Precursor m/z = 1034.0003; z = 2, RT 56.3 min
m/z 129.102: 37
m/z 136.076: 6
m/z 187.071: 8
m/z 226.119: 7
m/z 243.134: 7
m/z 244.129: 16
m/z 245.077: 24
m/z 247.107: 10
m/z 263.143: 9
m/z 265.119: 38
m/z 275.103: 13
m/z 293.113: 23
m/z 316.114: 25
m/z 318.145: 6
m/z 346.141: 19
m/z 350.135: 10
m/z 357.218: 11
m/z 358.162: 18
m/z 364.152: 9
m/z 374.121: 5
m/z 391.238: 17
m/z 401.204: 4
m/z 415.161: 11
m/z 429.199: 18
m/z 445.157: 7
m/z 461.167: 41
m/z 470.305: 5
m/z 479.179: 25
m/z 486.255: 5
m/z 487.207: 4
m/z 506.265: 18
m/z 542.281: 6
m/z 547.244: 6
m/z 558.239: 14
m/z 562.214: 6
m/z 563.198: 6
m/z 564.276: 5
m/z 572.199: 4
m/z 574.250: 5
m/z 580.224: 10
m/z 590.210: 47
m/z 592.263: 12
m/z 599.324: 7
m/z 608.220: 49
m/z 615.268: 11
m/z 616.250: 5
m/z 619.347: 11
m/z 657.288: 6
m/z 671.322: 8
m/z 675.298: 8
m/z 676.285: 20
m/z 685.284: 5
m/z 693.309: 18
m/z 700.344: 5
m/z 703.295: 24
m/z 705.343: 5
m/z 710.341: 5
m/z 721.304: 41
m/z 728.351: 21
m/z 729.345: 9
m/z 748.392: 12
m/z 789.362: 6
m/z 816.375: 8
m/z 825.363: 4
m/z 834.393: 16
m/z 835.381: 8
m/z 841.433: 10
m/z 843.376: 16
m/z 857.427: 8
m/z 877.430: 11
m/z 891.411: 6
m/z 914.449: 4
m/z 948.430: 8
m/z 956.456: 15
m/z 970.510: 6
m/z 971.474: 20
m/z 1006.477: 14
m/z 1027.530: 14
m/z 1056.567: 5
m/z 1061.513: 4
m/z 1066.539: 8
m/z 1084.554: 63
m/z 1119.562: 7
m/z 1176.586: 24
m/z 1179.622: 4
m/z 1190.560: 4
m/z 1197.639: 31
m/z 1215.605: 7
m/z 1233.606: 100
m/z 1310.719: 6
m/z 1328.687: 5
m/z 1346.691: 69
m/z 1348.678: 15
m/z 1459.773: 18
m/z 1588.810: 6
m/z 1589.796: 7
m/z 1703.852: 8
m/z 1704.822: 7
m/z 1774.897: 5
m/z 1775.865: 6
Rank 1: EYADEILGGLEEELDKIM
P(correct): 0.99
PTMs: none | Chemical formula: C90H143N19O34S | Monoisotopic mass: 2065.9766 Da | Cleavages seen: 15 of 17 | From protein: ATPase (SAMN02745219_02880, A0A1M6KGH9) | Protein positions: 117-134 | Measured neutral mass: 2065.986 Da | Termini: one end was not made by the enzyme | Order taken from the database: E1-Y2, I17-M18
Labelled peaks:
1233.606 → y11
1346.691 → y12
608.220 → b5
590.210 → b5-18
721.304 → b6
461.167 → b4-18
265.119 → a2
316.114 → int. ADE
479.179 → b4
245.077 → int. DE
1176.586 → y10
703.295 → b6-18
293.113 → b2
346.141 → b3-18
693.309 → a6
429.199 → int. ADEI
506.265 → y4
358.162 → int. DEI
1459.773 → y13
391.238 → y3
244.129 → int. DK
834.393 → b7
1006.477 → y8
275.103 → b2-18
748.392 → y6
619.347 → y5
877.430 → y7
580.224 → a5
350.135 → int. YAD
263.143 → y2
364.152 → b3
948.430 → b9
1703.852 → y15
816.375 → b7-18
187.071 → int. AD
1215.605 → y11-18
243.134 → int. EI
1119.562 → y9
891.411 → b8
1588.810 → y14
136.076 → Imm-Y
486.255 → int. ELDK
1328.687 → y12-18
1190.560 → b11
487.207 → int. EELD
1061.513 → b10

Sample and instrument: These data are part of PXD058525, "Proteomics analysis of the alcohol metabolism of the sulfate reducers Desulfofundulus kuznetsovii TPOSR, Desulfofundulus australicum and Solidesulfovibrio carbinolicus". The peptides come from proteins digested with trypsin. Acquisition details: instrument Orbitrap Exploris 480, fragmentation HCD.